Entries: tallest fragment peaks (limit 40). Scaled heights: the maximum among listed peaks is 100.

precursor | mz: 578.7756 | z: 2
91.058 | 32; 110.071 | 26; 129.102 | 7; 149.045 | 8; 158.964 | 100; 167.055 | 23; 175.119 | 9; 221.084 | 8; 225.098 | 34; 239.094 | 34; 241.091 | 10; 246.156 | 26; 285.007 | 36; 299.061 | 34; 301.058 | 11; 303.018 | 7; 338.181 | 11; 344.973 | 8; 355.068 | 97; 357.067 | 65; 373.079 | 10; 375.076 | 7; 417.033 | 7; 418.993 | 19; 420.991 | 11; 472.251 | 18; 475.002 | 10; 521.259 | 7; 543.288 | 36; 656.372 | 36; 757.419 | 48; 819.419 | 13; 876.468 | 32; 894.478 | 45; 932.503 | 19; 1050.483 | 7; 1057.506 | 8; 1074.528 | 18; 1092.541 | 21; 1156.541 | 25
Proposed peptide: N[+0.9840]M[+15.9949]HTIAPEAR (98%)
Modifications: deamidation on N1 and oxidation on M2 | Monoisotopic mass: 1155.5343 Da | Mass error: +2.1 ppm | Source protein: Uncharacterized protein (NVIE_025910, A0A060HUX3) | Location: 39-48 | Observed mass: 1155.537 Da | Order taken from the database: P7-E8
Interpreted peaks:
91.058 | 32 unknown; 110.071 | 26 Imm-H; 129.102 | 7 unknown; 149.045 | 8 unknown; 158.964 | 100 unknown; 167.055 | 23 unknown; 175.119 | 9 y1; 221.084 | 8 unknown; 225.098 | 34 unknown; 239.094 | 34 unknown; 241.091 | 10 unknown; 246.156 | 26 y2; 285.007 | 36 unknown; 299.061 | 34 unknown; 301.058 | 11 unknown; 303.018 | 7 unknown; 338.181 | 11 unknown; 344.973 | 8 unknown; 355.068 | 97 unknown; 357.067 | 65 unknown; 373.079 | 10 unknown; 375.076 | 7 unknown; 417.033 | 7 unknown; 418.993 | 19 unknown; 420.991 | 11 unknown; 472.251 | 18 y4; 475.002 | 10 unknown; 521.259 | 7 y9 2+; 543.288 | 36 y5; 656.372 | 36 y6; 757.419 | 48 y7; 819.419 | 13 unknown; 876.468 | 32 y8-H2O; 894.478 | 45 y8; 932.503 | 19 unknown; 1050.483 | 7 unknown; 1057.506 | 8 unknown; 1074.528 | 18 unknown; 1092.541 | 21 unknown; 1156.541 | 25 prec

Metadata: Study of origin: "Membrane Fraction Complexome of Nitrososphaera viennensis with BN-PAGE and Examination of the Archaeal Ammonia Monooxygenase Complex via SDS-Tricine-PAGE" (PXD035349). Taxon: Nitrososphaera viennensis EN76. Sample conditions: strain: EN76; material: membrane fraction; medium: freshwater medium with ammonium chloride and pyruvate; setting: continuous bioreactor culture; extract: n-dodecyl-beta-D-maltoside solubilised membrane proteins, gel bands. Digestion was done with trypsin. Measurements were performed with Q Exactive HF as the instrument. Charge deconvolution was applied to those fragments whose charge was readable.